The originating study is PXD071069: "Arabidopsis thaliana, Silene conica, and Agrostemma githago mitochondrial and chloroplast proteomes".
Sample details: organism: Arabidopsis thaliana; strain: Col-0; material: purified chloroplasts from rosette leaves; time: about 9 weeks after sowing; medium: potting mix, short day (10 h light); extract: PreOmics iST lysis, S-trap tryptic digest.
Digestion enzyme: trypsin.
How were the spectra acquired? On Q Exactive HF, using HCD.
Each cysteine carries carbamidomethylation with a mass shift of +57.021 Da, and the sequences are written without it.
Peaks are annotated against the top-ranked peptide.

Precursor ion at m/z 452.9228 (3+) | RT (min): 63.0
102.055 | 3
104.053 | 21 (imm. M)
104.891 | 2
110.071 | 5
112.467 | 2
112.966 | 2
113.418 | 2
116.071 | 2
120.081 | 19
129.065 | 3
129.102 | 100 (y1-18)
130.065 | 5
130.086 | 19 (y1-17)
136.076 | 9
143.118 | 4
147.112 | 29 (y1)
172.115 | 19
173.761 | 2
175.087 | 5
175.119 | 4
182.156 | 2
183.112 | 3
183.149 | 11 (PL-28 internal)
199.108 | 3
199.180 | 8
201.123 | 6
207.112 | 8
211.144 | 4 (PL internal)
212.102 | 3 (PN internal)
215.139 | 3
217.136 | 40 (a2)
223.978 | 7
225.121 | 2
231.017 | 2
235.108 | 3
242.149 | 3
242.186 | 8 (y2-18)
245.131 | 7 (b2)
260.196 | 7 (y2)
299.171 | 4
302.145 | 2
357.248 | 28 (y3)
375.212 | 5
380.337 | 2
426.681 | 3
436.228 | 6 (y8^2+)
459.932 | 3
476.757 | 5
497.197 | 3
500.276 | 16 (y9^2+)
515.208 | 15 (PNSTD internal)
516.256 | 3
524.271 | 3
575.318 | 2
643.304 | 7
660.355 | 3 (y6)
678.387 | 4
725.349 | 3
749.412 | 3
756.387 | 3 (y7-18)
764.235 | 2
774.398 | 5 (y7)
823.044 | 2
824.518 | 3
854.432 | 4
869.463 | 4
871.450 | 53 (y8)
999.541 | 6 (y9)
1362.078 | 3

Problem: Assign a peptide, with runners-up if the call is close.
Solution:
#1 MLIKPNSTDPLK (prob. 99%)

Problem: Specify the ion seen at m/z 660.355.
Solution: The signal at m/z 660.355 is annotated y6: the last 6 residues (STDPLK), charge 1+.